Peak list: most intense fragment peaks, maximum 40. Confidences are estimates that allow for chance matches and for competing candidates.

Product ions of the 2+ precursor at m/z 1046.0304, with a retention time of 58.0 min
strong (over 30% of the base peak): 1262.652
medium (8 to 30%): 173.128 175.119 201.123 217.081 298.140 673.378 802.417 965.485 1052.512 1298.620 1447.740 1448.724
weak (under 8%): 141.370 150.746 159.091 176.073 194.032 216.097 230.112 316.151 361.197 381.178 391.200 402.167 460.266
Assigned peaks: [(175.119, "y1"), (361.197, "y2"), (460.266, "y3"), (673.378, "y6"), (802.417, "y7"), (965.485, "y8"), (1052.512, "y9"), (1262.652, "y11"), (1447.740, "y13"), (201.123, "b2"), (173.128, "a2"), (217.081, "int(DT)"), (230.112, "int(TQ)"), (298.140, "int(VDT-18)"), (316.151, "int(VDT)"), (159.091, "immonium W")]
What it could be:
1) TVVDTQGQPLSYEGGVVWR [very strong, 98%]
PTMs: none
Formula: C93H143N25O30
Precursor mass error: +1.4 ppm
Backbone bonds with an ion: 10 of 18
Source protein: Uncharacterized protein (MMYC01_210222, A0A175VNZ3)
Location: 77-95
Species: Madurella mycetomatis
Observed mass: 2090.046 Da
Order taken from the database: T1-V2, V3-Q6, G7-Q8, P9-L10, G14-V16

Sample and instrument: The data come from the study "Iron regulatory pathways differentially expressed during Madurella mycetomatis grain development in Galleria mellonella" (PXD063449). In terms of species, the sample is from Madurella mycetomatis. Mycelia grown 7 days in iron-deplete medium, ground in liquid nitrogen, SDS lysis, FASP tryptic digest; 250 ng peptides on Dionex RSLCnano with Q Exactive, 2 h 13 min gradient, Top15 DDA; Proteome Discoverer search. Sample details: strain: MM55; material: mycelia; treatment: iron limitation; time: 7 days; medium: iron-deplete yeast nitrogen base with glucose and glutamine, pH 6.5; extract: SDS lysate, FASP tryptic digest. The proteins underwent trypsin digestion. Acquisition: HCD on Q Exactive.